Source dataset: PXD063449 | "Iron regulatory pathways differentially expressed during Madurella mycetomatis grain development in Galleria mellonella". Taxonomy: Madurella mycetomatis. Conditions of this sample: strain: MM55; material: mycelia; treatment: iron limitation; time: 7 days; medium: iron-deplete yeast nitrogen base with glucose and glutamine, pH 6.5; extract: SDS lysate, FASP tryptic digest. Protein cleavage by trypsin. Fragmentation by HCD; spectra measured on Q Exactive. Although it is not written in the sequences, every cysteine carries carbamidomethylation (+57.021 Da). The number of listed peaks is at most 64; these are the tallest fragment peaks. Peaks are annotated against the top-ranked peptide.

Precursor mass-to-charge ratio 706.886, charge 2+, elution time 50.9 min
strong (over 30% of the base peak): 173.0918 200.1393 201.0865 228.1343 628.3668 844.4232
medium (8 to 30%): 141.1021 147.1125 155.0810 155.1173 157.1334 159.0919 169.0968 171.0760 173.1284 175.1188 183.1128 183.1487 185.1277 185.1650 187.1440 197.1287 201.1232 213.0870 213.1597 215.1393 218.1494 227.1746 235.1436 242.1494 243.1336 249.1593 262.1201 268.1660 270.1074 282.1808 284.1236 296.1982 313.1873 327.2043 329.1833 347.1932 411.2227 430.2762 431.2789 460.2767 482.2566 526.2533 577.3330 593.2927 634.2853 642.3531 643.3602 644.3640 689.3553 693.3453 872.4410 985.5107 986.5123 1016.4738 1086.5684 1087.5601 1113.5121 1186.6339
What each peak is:
y1 147.1125
a2 200.1393
y2-NH3 201.1232
y2 218.1494
b2 228.1343
internal PAL 282.1808
internal DPA 284.1236
b3 327.2043
y3-H2O 329.1833
y3 347.1932
b4-NH3 411.2227
y4 460.2767
y6 628.3668
y8 872.4410
y9 985.5107
y9 iso1 986.5123
y10 1086.5684
Possible sequences:
  NLVTLEDPALEAK: high, 99%
PTMs: none
Theoretical neutral mass: 1411.7559 Da
Intensity explained: 38%
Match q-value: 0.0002
Protein match: ubiquitinyl hydrolase 1 (MMYC01_207473, A0A175VXI7)
Position in protein: 1264-1276
Observed mass: 1411.757 Da